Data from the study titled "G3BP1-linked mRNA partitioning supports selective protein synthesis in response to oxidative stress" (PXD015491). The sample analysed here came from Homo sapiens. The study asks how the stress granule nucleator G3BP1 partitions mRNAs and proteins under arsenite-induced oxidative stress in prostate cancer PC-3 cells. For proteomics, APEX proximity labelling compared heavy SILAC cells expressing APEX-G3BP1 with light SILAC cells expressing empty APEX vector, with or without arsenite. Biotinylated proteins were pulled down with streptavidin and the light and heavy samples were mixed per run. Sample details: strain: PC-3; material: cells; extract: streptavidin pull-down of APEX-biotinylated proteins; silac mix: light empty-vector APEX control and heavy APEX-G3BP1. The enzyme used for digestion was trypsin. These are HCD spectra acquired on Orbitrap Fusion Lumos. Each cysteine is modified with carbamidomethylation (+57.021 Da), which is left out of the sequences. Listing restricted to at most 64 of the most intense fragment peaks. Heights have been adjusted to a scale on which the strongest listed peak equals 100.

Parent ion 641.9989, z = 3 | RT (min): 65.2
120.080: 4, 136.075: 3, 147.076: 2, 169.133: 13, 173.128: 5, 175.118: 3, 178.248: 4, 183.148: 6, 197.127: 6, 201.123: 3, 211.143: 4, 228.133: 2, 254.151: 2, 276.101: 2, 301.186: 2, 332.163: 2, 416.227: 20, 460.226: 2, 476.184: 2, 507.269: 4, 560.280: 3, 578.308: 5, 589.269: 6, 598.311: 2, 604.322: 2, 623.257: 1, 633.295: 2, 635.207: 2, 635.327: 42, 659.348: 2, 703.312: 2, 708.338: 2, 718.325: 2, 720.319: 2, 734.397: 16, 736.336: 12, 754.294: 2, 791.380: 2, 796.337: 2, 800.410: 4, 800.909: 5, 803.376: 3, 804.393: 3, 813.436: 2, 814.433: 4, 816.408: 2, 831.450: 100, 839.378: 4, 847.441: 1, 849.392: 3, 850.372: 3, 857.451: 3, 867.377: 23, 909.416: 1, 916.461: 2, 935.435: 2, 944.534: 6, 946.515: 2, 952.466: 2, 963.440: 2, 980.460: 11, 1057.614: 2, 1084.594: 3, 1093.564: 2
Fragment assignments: 175.118 y1 +R, 507.269 y4 +ANF, 578.308 y5 +A, 635.327 y6 +G, 734.397 y7 +V, 831.450 y8 +P, 416.227 y8^2, 944.534 y9 +L, 1057.614 y10 +I, 332.163 b3 +LAM[+15.9949], 460.226 b4 +Q, 589.269 b5 +E, 736.336 b6 +F, 867.377 b7 +M, 980.460 b8 +I, 718.325 b6-H2O, 803.376 b7-CH4SO, 916.461 b8-CH4SO, 963.440 b8-NH3, 708.338 a6, 839.378 a7, 952.466 a8, 169.133 internal PV-CO, 183.148 internal LP-CO, 197.127 internal PV, 211.143 internal LP, 228.133 internal VGA, 254.151 internal PVG, 276.101 internal M[+15.9949]Q, 476.184 internal AM[+15.9949]QE, 120.080 Imm-F
Top candidate: LAM[+15.9949]QEFMILPVGAANFR
Match probability: 0.99
Calculated monoisotopic mass: 1922.9747 Da
Precursor error: +0.1 ppm
Explained intensity: 79%
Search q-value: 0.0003